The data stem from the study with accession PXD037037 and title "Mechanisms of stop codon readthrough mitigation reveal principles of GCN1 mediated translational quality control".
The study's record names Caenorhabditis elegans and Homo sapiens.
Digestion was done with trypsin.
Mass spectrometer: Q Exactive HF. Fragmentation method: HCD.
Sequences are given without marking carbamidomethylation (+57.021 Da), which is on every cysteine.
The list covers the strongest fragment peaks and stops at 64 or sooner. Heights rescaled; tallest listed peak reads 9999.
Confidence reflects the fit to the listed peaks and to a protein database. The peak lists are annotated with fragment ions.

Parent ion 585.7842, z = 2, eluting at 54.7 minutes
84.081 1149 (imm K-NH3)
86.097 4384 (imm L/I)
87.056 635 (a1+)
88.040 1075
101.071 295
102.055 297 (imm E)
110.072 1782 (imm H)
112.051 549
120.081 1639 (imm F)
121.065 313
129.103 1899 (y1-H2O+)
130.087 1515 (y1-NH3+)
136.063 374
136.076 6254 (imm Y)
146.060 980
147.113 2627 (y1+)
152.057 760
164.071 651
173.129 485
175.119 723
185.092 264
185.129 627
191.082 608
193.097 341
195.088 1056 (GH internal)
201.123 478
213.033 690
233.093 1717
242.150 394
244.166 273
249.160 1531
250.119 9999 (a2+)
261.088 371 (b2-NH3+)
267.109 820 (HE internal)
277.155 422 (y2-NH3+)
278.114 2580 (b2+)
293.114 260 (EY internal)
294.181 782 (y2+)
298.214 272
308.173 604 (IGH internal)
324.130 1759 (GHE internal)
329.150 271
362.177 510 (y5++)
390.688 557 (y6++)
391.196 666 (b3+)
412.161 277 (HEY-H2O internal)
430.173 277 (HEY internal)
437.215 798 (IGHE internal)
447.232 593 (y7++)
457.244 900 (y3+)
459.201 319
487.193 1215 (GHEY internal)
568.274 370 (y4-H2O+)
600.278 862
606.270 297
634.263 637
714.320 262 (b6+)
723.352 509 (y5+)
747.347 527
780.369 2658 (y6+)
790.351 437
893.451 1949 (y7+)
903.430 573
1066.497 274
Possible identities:
* NYIGHEYFK: confident, 99%
Monoisotopic mass: 1169.5506 Da | Bonds covered: 6 of 8 | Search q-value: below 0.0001 | Species: Caenorhabditis elegans | Neutral mass: 1169.554 Da